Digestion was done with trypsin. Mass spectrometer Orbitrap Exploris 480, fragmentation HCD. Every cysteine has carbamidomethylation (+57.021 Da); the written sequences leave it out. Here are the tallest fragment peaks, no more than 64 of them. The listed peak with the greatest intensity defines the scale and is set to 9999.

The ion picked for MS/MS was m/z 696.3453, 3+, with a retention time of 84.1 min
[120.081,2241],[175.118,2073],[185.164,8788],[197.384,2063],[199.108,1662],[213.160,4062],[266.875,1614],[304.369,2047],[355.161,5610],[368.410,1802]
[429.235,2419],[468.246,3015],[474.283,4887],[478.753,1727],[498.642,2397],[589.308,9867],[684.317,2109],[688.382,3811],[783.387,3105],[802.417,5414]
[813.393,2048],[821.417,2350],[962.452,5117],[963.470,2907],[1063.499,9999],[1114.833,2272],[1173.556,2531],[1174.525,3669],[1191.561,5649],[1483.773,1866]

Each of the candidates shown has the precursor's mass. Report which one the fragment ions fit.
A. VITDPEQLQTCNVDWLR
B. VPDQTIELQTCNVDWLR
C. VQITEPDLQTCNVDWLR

A, peptide VITDPEQLQTCNVDWLR. In terms of matched b and y ions, the counts are 11 for A, 9 for B and 9 for C.

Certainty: 99%
Ion assignments: {"175.118": "y1", "185.164": "a2", "213.160": "b2", "355.161": "int PEQ", "429.235": "b4", "468.246": "int PEQL", "474.283": "y3", "589.308": "y4", "688.382": "y5", "783.387": "b7", "802.417": "y6", "962.452": "y7", "1063.499": "y8", "1173.556": "y9-H2O", "1174.525": "y9-NH3", "1191.561": "y9"}